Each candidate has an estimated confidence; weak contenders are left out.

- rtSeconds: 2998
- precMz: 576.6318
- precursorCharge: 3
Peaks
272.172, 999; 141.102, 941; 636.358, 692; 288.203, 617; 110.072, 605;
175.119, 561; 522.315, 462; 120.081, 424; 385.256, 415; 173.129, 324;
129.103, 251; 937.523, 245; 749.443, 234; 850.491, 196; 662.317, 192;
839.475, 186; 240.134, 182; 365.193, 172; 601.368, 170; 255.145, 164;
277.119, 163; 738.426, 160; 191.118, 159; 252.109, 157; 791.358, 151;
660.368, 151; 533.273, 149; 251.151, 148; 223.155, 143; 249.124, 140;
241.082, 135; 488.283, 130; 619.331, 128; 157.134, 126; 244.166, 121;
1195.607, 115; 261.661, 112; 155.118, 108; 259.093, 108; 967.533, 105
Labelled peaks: y1 +R at 175.12, y2 +P at 272.17, y3 +I at 385.26, y4 +H at 522.32, y4^2 at 261.66, y5 +N at 636.36, y6 +L at 749.44, y7 +T at 850.49, y8 +S at 937.52, y10 +EE at 1195.61, b4 at 533.27, b5 +E at 662.32, b6 +E at 791.36, y2-NH3 at 255.15, y5-NH3 at 619.33, b2-NH3 at 240.13, b2-H2O^2 at 120.08, int(HI-CO) at 223.16, int(EE-H2O) at 241.08, int(FE-CO) at 249.12, int(HI) at 251.15, int(NH) at 252.11, int(EE) at 259.09, int(FE) at 277.12, int(LNH) at 365.19, H immonium at 110.07
Proposed peptide: [Carbamidomethyl]-KAFEEESTLNHIPR
Estimated confidence: low, 45%
Other possibilities: K[Carbamidomethyl]AFEEESTLNHIPR (very low, 20%); KAFE[Carbamidomethyl]EESTLNHIPR (very low, 5%)
Positional isomers that this scan does not fully resolve.

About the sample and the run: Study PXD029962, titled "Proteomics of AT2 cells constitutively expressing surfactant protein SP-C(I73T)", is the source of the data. The origin of the sample is Mus musculus. Recorded for this sample: strain: C57BL/6J; material: isolated lung alveolar type 2 cells; genotype: Sftpc I73T knock-in (I73T/CreERT). Peptides were produced with trypsin as the protease. The spectra come from Q Exactive HF, and fragmentation was by HCD.